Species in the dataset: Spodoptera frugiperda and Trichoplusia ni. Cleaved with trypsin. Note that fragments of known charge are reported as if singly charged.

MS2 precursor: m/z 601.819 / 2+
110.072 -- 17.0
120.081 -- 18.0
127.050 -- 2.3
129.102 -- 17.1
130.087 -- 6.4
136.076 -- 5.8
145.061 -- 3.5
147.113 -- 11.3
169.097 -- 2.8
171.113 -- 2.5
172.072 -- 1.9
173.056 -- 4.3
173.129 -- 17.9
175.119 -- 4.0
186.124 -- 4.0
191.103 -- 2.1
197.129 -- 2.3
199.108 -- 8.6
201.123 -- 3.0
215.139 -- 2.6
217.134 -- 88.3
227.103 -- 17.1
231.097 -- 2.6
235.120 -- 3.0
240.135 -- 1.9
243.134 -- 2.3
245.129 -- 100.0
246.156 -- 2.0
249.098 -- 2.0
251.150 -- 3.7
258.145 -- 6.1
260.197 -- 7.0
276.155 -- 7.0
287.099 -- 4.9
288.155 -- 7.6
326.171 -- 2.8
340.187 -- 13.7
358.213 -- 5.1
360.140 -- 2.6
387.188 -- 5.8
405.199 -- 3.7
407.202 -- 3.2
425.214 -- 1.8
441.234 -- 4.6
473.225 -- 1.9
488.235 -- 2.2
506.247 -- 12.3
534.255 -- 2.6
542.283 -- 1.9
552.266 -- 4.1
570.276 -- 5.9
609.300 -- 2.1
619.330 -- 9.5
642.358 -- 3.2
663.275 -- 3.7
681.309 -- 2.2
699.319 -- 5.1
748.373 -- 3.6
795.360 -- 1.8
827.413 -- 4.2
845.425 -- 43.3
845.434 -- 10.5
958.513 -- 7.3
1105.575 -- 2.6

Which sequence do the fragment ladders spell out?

Precursor (2+) at m/z 601.819: neutral mass 1201.623 Da.

Starting from water plus a proton (19.018), the y series reads from the C-terminus:
y1 147.113: +128.095 = K
y2 276.155: +129.042 = E
y3 405.199: +129.044 = E
y4 506.247: +101.048 = T
y5 619.330: +113.083 = L/I
y6 748.373: +129.043 = E
y7 845.425: +97.052 = P
y8 958.513: +113.088 = L/I
y9 1105.575: +147.062 = F
Subtracting the last y ion from MH+: 97.06 = P

b series read N-terminus first; origin at a proton (1.007):
b2 245.129: +244.122 = a gap (could be F + P, or L/I + M, in either order)
b3 358.213: +113.084 = L/I

With a calculated mass of 1201.623 Da, PFIPELTEEK is the matched peptide. The masses do not tell L from I, so that choice is not read from the ladders.

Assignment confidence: 0.99
Ions assigned: b2 245.129, a2 217.134, y7 845.425, imm. F 120.081, y1-H2O 129.102, internal PE 227.103, internal IPE 340.187, y4 506.247, y1 147.113, y5 619.330, internal PE-CO 199.108, y8 958.513, y2 276.155, y1-NH3 130.087, y2-H2O 258.145, internal PELTE 570.276, y3-H2O 387.188, b3 358.213, internal PELTEE 699.319, internal PELT 441.234, y7-H2O 827.413, y3 405.199, y6 748.373, internal LT 215.139, internal TE 231.097, y9 1105.575, internal TEE 360.140, internal EL 243.134, internal LT-H2O 197.129, y4-H2O 488.235, internal ELTE 473.225